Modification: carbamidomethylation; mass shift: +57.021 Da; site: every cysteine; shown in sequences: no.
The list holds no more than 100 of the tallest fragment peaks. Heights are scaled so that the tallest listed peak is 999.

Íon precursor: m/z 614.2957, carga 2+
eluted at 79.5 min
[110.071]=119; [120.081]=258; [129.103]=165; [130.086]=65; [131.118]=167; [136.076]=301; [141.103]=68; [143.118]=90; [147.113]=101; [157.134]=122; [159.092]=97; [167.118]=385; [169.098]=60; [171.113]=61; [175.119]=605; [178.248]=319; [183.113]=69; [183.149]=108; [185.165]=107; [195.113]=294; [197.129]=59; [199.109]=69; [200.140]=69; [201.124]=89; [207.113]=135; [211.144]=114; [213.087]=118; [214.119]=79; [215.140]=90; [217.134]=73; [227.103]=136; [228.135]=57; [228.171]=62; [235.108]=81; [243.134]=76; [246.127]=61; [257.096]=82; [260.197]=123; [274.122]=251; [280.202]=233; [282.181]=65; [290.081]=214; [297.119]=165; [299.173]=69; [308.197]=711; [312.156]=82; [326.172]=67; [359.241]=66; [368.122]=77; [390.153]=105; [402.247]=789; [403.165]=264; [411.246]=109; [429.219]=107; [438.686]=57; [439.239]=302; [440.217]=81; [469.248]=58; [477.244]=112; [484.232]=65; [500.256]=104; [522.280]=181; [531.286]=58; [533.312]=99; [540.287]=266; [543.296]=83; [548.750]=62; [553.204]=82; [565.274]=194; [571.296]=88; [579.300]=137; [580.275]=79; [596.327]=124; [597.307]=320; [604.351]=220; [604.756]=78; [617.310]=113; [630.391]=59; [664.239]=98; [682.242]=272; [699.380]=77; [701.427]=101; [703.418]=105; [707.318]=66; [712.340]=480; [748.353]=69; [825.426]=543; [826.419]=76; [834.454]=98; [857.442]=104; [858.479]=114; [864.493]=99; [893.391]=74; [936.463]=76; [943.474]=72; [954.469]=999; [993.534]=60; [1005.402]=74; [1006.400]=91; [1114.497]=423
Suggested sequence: ICELFNFER
ID confidence: very high, 99%
Chemical formula: C55H82N14O16S
Theoretical neutral mass: 1226.5754 Da
Mass error: +1.2 ppm
Intensity explained: 27%
Bonds covered: 6 of 8
Neutral mass: 1226.577 Da
Assignments: 175.119: y1, 565.274: y4, 712.340: y5, 825.426: y6, 954.469: y7, 1114.497: y8, 274.122: b2, 403.165: b3, 936.463: y7-H2O, 548.750: y8-H2O++, 246.127: a2, 120.081: F immonium

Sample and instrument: The analysed material came from Moorella thermoacetica ATCC 39073. Sample conditions: strain: ATCC 39073. Proteolysis was carried out with trypsin. Precursors were fragmented using HCD; instrument: Orbitrap Fusion Lumos.